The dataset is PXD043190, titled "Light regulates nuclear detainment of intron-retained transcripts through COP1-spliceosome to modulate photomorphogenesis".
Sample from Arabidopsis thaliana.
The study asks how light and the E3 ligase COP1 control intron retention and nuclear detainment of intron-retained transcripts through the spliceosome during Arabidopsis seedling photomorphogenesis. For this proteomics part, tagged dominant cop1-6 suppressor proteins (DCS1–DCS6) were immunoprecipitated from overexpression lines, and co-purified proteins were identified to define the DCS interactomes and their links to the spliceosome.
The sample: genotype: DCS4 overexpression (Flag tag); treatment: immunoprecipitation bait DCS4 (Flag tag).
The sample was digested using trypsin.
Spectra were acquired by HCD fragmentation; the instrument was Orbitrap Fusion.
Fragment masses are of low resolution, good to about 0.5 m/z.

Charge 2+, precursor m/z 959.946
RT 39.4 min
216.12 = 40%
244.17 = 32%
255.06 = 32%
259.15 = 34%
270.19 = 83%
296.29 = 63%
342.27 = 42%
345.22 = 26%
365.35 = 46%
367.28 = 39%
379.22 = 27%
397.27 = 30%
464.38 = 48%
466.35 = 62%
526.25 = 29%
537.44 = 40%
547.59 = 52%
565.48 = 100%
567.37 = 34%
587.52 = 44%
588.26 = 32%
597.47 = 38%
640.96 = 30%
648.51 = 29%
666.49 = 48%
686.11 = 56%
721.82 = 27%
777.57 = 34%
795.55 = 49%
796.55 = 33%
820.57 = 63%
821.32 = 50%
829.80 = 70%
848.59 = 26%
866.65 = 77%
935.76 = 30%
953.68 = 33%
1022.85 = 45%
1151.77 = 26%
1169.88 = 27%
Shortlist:
* TPAPVVTEASSEESGNTATA - high, 90%
Matched intensity: 41%; Measured neutral mass: 1917.877 Da; Order taken from the database: T1-A3, S11-A20
Peak labels: b3 at 270.19, b4 at 367.28, b5 at 466.35, b6 at 565.48, b7 at 666.49, b8 at 795.55, b9 at 866.65, b10 at 953.68, y4-H2O at 345.22, b7-H2O at 648.51, b8-H2O at 777.57, b9-H2O at 848.59, b12-H2O at 1151.77, a6 at 537.44, b8 iso1 at 796.55